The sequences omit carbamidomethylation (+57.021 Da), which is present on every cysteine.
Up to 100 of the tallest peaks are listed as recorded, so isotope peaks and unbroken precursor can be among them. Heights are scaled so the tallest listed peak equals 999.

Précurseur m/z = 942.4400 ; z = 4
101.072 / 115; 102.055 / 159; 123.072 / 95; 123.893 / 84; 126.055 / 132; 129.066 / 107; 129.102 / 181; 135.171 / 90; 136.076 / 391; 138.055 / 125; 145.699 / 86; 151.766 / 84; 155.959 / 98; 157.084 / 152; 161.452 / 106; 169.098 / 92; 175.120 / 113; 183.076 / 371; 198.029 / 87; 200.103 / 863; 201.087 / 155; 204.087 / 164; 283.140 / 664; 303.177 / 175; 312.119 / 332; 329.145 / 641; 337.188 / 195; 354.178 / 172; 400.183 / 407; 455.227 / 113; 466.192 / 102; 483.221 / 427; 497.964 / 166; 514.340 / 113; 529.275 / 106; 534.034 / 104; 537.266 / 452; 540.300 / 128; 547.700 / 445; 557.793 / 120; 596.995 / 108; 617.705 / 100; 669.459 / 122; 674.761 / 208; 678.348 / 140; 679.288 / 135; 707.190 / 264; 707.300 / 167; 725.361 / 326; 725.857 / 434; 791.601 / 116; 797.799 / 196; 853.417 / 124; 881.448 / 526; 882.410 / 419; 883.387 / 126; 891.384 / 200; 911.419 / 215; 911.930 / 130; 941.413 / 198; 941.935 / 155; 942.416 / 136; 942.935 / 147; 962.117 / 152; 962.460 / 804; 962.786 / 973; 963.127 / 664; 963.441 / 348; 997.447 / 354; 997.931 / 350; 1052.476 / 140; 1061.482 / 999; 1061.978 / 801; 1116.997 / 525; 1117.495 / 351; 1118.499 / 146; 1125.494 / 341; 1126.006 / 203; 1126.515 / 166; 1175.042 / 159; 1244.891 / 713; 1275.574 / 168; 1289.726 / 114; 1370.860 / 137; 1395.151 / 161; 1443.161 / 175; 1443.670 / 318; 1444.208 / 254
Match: AQEAPGQAEPPAAAEVQGAGN[Deamidated]ENEPREADKSHPEQR
Match confidence: 0.70
Other possibilities: AQEAPGQAEPPAAAEVQGAGNEN[Deamidated]EPREADKSHPEQR (0.15)
Same sequence; the site is what is uncertain.
Protein: Na(+)/H(+) exchange regulatory cofactor NHE-RF1 (NHERF1, O14745); Species: Homo sapiens; Measured neutral mass: 3765.731 Da
Peaks accounted for under the best match: y19++ (1061.482); y27+++ isotope (962.786); b2 (200.103); y27+++ (962.460); y19++ isotope (1061.978); int(PGQ) (283.140); y27+++ 2nd isotope (963.127); b3 (329.145); y7 (881.448); y20-NH3++ (1116.997); int(PPAAAE) (537.266); y12++ isotope (725.857); int(PGQAE) (483.221); b9 (882.410); b4 (400.183); b2-NH3 (183.076); y17++ (997.447); y20-NH3++ isotope (1117.495); y20++ (1125.494); b3-NH3 (312.119); y12++ (725.361); y27++ isotope (1443.670); y15++ (911.419); int(PPAA) (337.188); y27++ (1443.161); y2 (303.177); int(APGQ) (354.178); imm E (102.055); y21++ (1175.042); int(EA) (201.087); y19-H2O++ (1052.476); imm Q (101.072); y1 (175.120); int(GA) (129.066); y4 (529.275); int(AP) (169.098)

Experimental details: Sample organism: Homo sapiens. The sample: material: peripheral blood mononuclear cells; treatment: inflammatory stimulation plus dexamethasone; extract: cytoplasmic proteins. Protease: trypsin. Peptides were fragmented with HCD.